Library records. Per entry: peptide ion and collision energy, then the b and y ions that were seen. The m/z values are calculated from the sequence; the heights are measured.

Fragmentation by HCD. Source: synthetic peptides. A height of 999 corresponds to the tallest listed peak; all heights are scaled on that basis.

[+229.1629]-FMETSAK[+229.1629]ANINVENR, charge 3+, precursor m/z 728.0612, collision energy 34
1. 175.119|428 y1
2. 289.162|856 y2
3. 377.239|428 b1
4. 508.279|143 b2
5. 627.352|285 b7^2
6. 637.322|285 b3
7. 662.870|285 b8^2
8. 719.892|999 b9^2
9. 773.431|285 y12^2
10. 776.434|143 b10^2
11. 833.455|428 b11^2
12. 882.990|143 b12^2
13. 903.472|285 y14^2
14. 947.511|285 b13^2
15. 1004.532|143 b14^2

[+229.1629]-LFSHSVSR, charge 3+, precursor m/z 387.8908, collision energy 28
1. 175.119|80 y1
2. 262.151|90 y2
3. 293.159|210 y5^2
4. 336.675|30 y6^2
5. 343.254|150 b1
6. 357.710|230 b4^2
7. 361.219|250 y3
8. 401.226|150 b5^2
9. 410.209|40 y7^2
10. 448.251|999 y4
11. 490.323|230 b2
12. 494.277|30 b7^2
13. 577.355|480 b3
14. 585.310|60 y5
15. 672.342|20 y6
16. 819.411|10 y7

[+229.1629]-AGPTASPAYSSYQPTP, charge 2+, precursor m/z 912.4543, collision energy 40
1. 116.071|320 y1
2. 217.118|250 y2
3. 301.207|200 b1
4. 314.171|170 y3
5. 358.229|220 b2
6. 455.282|20 b3
7. 556.329|290 b4
8. 627.366|599 b5
9. 714.398|999 b6
10. 811.451|20 b7
11. 882.488|579 b8
12. 1045.552|150 b9
13. 1132.584|90 b10
14. 1219.616|90 b11
15. 1382.679|20 b12
16. 1510.738|20 b13